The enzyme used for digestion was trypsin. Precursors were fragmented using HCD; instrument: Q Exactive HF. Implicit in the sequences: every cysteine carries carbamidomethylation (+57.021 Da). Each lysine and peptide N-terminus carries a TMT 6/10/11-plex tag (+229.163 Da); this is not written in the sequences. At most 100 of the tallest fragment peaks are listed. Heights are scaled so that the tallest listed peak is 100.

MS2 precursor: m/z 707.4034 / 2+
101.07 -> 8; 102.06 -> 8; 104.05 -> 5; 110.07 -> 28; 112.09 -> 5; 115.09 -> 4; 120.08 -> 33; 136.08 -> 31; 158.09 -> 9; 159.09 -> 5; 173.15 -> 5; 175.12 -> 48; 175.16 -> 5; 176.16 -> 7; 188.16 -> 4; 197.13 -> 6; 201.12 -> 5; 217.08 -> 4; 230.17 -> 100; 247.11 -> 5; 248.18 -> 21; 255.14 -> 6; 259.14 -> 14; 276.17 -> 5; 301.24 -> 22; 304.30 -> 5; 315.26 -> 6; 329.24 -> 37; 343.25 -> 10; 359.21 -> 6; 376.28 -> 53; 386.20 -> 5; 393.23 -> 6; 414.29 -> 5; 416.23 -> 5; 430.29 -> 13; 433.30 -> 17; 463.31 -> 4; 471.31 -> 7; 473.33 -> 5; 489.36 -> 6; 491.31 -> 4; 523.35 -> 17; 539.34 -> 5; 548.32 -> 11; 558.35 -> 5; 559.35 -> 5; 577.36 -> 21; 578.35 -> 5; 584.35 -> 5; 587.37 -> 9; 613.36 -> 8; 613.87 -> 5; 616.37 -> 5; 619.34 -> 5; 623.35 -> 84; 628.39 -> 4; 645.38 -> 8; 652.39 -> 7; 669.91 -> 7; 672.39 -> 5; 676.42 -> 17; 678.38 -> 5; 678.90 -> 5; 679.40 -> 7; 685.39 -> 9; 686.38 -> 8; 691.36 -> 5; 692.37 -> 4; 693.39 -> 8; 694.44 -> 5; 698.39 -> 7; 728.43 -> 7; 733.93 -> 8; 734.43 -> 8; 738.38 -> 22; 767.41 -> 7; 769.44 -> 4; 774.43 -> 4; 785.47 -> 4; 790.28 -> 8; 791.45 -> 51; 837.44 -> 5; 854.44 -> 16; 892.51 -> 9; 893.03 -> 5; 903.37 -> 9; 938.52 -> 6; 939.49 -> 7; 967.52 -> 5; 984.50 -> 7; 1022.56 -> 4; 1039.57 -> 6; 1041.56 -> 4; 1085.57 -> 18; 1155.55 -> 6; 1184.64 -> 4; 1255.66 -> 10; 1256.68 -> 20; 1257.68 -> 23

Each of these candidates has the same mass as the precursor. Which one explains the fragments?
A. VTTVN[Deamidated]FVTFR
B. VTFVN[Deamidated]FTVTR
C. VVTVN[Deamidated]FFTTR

Answer: B, VTFVN[Deamidated]FTVTR. Matched b and y ions per candidate: 6 for A, 14 for B and 4 for C.

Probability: 99%
Fragment ions: whole tag at 230.17 | y5+ at 623.35 | b5+ at 791.45 | y1+ at 175.12 | b1+ at 329.24 | imm. F at 120.08 | a1+ at 301.24 | y6+ at 738.38 | b3+ at 577.36 | y9+ at 1085.57 | b4+ at 676.42 | y2-NH3+ at 259.14 | b2+ at 430.29 | y1-NH3+ at 158.09 | y8+ at 984.50 | precursor-H2O++ at 698.39 | b6+ at 938.52 | b7+ at 1039.57 | y7+ at 837.44 | imm. R-NH3 at 112.09 | b3-H2O+ at 559.35 | y2+ at 276.17 | b5-NH3+ at 774.43